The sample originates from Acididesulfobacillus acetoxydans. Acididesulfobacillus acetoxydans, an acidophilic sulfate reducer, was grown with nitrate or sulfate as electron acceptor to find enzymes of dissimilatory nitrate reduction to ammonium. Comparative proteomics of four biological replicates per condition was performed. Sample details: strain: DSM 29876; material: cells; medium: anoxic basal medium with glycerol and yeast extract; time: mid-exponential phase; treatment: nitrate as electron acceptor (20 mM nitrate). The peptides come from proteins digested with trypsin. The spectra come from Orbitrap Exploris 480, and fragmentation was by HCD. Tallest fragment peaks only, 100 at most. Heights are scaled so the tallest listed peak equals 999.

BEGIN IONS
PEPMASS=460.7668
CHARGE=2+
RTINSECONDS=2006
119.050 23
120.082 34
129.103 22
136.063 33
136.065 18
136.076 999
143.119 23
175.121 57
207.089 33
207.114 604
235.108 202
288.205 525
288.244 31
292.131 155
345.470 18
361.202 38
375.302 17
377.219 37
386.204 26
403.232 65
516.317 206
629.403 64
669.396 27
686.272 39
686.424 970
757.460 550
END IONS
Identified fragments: 175.121 is y1 | 288.205 is y2 | 403.232 is y3 | 516.317 is y4 | 629.403 is y5 | 686.424 is y6 | 757.460 is y7 | 235.108 is b2 | 292.131 is b3 | 386.204 is y3-17 | 669.396 is y6-17 | 207.114 is a2 | 136.076 is Imm-Y
Top hit: YAGLLDLR, probability 0.99
Elemental formula: C42H69N11O12
Calculated monoisotopic mass: 919.5127 Da
Mass error: +6.9 ppm
Termini: one end was not made by the enzyme
Stretches of unproven order: none